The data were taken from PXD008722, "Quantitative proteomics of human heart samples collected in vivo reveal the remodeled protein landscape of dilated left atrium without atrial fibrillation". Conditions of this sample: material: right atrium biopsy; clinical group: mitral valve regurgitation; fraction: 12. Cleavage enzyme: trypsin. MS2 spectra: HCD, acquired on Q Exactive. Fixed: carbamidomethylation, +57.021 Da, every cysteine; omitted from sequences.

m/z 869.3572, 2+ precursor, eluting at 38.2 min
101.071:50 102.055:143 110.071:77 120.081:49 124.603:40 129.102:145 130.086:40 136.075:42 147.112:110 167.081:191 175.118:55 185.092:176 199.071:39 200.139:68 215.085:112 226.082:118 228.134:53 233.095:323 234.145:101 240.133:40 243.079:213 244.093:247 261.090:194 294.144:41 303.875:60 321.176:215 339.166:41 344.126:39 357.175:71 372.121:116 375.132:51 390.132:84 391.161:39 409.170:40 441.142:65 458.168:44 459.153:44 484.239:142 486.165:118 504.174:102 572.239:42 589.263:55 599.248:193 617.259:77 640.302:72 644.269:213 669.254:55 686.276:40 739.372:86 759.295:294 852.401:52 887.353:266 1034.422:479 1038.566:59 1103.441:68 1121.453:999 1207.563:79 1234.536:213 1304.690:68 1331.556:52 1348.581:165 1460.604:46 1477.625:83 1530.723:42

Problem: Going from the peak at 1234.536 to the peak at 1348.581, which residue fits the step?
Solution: Observed difference: 114.045. Matching residue: asparagine (N). Residue mass: 114.043.

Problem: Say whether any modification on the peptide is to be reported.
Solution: Yes. On the peptide: deamidation on Q3.

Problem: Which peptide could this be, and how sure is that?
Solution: EMQ(+0.98)NLSFQDCYSSK (0.99)

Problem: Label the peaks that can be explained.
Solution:
Imm-Q 101.071
a1 102.055
Imm-F 120.081
y1-H2O 129.102
y1-NH3 130.086
Imm-Y 136.075
y1 147.112
internal NL-CO 200.139
internal NL 228.134
a2 233.095
y2 234.145
b2-H2O 243.079
internal Q(+0.98)N 244.093
b2 261.090
y3 321.176
internal Q(+0.98)NL 357.175
b3-H2O 372.121
internal MQ(+0.98)N 375.132
b3 390.132
internal FQD 391.161
y4 484.239
b4-H2O 486.165
b4 504.174
a5 589.263
b5-H2O 599.248
b5 617.259
y5 644.269
b6-H2O 686.276
y6 759.295
y7 887.353
y8 1034.422
y9-H2O 1103.441
y9 1121.453
y10 1234.536
y11-NH3 1331.556
y11 1348.581
y12-NH3 1460.604
y12 1477.625

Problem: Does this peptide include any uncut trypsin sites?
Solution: None.

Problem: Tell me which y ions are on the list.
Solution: y1, y2, y3, y4, y5, y6, y7, y8, y9, y10, y11 and y12.

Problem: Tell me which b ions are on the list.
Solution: b2, b3, b4 and b5.